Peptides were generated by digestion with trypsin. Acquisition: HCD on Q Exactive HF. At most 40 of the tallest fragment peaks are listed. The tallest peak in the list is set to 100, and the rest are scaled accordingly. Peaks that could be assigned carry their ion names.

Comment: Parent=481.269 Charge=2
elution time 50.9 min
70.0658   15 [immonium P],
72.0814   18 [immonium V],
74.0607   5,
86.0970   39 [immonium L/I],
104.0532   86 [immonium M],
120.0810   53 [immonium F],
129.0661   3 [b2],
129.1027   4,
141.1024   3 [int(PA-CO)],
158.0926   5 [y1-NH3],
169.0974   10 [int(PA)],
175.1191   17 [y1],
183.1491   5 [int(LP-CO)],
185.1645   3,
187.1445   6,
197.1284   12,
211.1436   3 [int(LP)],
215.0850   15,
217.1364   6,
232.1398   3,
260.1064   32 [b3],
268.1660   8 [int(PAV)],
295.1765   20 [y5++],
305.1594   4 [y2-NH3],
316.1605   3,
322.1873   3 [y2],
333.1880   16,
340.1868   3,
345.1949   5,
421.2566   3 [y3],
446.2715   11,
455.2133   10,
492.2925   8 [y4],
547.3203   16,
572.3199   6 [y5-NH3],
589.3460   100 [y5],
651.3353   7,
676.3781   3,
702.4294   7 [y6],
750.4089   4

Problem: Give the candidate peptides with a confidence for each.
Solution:
  AGMLPAVFR, 99%

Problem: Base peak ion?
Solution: The peak at m/z 589.3460 is assigned to y5, which represents the last 5 residues (PAVFR), charge 1+.

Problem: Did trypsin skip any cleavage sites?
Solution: Count: 0.

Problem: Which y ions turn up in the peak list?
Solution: y1, y2, y3, y4, y5 and y6.